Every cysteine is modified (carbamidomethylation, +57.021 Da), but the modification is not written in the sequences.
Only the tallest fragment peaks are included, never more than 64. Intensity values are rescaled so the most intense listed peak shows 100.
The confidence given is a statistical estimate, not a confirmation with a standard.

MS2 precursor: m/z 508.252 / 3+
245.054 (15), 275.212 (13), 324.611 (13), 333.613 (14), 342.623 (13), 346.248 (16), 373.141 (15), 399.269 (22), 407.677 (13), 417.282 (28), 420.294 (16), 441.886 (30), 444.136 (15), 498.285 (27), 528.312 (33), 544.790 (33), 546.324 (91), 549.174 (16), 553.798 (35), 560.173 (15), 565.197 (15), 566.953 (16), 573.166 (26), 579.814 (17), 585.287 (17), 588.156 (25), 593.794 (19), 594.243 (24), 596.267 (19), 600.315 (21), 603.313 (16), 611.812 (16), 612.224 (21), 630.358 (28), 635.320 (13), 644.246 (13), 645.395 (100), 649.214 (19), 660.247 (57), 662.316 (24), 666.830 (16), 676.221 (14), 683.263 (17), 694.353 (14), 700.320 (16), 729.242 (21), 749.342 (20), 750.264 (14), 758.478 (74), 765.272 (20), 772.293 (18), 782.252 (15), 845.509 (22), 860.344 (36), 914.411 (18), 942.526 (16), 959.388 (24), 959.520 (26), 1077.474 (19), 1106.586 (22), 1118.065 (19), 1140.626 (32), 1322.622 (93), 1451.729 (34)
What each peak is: 275.212 = y2 | 346.248 = y3 | 417.282 = y4 | 546.324 = y5 | 645.395 = y6 | 758.478 = y7 | 845.509 = y8 | 1106.586 = y10 | 553.798 = y10^2 | 765.272 = b7 | 399.269 = y4-H2O | 528.312 = y5-H2O | 942.526 = y9-NH3 | 544.790 = y10-H2O^2 | 860.344 = b8-H2O
Candidate: AETDM[Oxidation]NSLVEAAKK
Est. probability: 99%
Modified residues: oxidation on M5; Formula: C62H107N17O25S; Theoretical neutral mass: 1521.7345 Da; Backbone bonds with an ion: 8 of 13; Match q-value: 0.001; Precursor neutral mass: 1521.734 Da; Peptide ends: one end was not made by the enzyme; Residues whose order the peaks leave open: A1-D4, M5-N6

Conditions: The protease here was trypsin. Instrument: timsTOF Pro.